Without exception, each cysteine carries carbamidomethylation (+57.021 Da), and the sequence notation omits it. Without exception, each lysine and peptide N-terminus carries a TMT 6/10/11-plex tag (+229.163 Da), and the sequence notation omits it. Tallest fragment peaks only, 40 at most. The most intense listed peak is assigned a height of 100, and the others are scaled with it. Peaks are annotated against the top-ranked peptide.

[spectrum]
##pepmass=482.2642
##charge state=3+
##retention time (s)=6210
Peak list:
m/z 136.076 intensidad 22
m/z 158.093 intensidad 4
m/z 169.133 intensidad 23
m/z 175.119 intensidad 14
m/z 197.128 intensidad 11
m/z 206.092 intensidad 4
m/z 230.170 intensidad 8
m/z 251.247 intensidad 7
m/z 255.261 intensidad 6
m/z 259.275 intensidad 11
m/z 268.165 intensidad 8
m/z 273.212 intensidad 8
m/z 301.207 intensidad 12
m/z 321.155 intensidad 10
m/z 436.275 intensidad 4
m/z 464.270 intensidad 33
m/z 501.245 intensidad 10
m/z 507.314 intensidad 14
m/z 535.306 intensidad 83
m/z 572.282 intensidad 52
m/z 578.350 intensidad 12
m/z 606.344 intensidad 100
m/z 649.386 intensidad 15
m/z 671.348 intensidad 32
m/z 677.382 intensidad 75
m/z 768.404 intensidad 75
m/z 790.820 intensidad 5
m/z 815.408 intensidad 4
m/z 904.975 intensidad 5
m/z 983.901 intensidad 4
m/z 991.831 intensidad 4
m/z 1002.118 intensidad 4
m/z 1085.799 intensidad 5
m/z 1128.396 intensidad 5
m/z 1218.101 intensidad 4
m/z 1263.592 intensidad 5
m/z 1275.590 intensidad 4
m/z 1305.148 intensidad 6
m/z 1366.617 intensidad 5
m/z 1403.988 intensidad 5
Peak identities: 136.076 is imm. Y | 158.093 is y1-NH3 | 169.133 is int(PV-CO) | 175.119 is y1 | 197.128 is int(PV) | 230.170 is intact tag | 268.165 is int(APV) | 273.212 is a1 | 301.207 is b1 | 321.155 is y2-NH3 | 436.275 is a2 | 464.270 is b2 | 501.245 is y3 | 507.314 is a3 | 535.306 is b3 | 572.282 is y4 | 578.350 is a4 | 606.344 is b4 | 649.386 is a5 | 671.348 is y5 | 677.382 is b5 | 768.404 is y6
Possible sequences: {"AYAAAPVAYYR": "confident"}
Elemental formula: C66[13C]4H102N15[15N]O17 | Theoretical neutral mass: 1443.7713 Da | Error: -0.4 ppm | Matched intensity: 87% | Backbone bonds with an ion: 9 of 10 | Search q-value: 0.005 | Protein match: Collagen, type IV, alpha (MGAL_10B056450, A0A8B6EZ83) | Peptide ends: one end was not made by the enzyme

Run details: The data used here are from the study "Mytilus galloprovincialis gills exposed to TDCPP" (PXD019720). The sample under study is from Mytilus galloprovincialis. Sample details: run type: fraction series; material: gills; mixed conditions: control, solvent control (acetone) and TDCPP 10 µg/L at 7 and 28 days; extract: high pH reversed-phase peptide fraction; fraction: fraction 4. Digestion enzyme: trypsin. The peptides were measured on LTQ Orbitrap Elite.